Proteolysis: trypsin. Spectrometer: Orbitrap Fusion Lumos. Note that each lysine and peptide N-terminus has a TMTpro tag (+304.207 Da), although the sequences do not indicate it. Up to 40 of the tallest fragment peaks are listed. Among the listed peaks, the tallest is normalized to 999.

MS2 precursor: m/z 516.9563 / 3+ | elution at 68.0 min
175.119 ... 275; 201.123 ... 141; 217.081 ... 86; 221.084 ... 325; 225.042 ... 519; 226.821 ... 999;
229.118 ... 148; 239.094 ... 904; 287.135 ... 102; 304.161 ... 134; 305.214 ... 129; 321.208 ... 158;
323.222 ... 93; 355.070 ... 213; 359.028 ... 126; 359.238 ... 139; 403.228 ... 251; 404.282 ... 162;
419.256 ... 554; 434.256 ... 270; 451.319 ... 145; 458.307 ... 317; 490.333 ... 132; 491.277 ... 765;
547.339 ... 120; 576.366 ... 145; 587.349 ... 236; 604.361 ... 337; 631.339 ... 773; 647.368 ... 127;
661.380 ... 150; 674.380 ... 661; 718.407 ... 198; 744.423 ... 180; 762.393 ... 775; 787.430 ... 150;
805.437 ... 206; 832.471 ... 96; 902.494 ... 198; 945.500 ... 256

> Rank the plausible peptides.
EGLGGSLDLVER
Assignment confidence: 0.99

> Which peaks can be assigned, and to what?
175.119: y1; 304.161: y2; 403.228: y3; 631.339: y5; 744.423: y6; 945.500: y9; 434.256: b1; 491.277: b2; 604.361: b3; 661.380: b4; 718.407: b5; 805.437: b6; 287.135: y2-NH3; 787.430: b6-H2O; 576.366: a3; 305.214: intact tag

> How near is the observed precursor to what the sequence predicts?
The m/z calculates to 516.9566, so the error is -0.6 ppm.

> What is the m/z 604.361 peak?
m/z 604.361 represents b3, namely the first 3 residues (EGL), charge 1+.